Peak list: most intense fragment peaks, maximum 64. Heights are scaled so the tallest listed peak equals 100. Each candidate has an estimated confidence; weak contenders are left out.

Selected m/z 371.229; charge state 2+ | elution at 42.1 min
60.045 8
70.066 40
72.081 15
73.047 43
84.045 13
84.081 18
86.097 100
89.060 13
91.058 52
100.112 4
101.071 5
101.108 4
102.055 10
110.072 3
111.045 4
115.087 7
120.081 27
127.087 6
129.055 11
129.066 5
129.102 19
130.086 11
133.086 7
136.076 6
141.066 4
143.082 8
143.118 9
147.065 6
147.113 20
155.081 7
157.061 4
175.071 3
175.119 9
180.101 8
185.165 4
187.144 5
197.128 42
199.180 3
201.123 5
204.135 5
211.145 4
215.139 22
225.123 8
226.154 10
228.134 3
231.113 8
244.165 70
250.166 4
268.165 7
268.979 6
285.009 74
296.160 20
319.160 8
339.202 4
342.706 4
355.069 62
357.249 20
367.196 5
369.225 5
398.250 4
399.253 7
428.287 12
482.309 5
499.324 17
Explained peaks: 147.113 y1 +K, 244.165 y2 +P, 357.249 y3 +L, 428.287 y4 +A, 499.324 y5 +A, 250.166 y5²⁺, 129.102 y1-H2O, 130.086 y1-NH3, 226.154 y2-H2O, 225.123 b2-H2O, 296.160 b3-H2O, 367.196 b4-H2O, 102.055 a1, 215.139 a2, 70.066 imm. P, 84.045 imm. E-H2O, 84.081 imm. K-NH3, 86.097 imm. L/I, 101.108 imm. K
Candidate: ELAALPK [99%]
PTMs: none
Calculated mass: 740.4432 Da
Backbone bonds with an ion: 5 of 6
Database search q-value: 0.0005
Protein match: Leucine-rich repeat-containing protein 59 (Lrrc59, Q922Q8)

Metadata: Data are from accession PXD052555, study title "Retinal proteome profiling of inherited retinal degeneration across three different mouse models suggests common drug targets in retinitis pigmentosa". The sample was taken from Mus musculus. Sample conditions: material: retina; genotype: wild type; health: healthy; time: postnatal day 38; setting: dark rearing to postnatal day 28, then cyclic light rearing for 9 days; sex: female. Proteolysis was carried out with trypsin. The peptide ions were fragmented by HCD; the mass spectrometer was Q Exactive.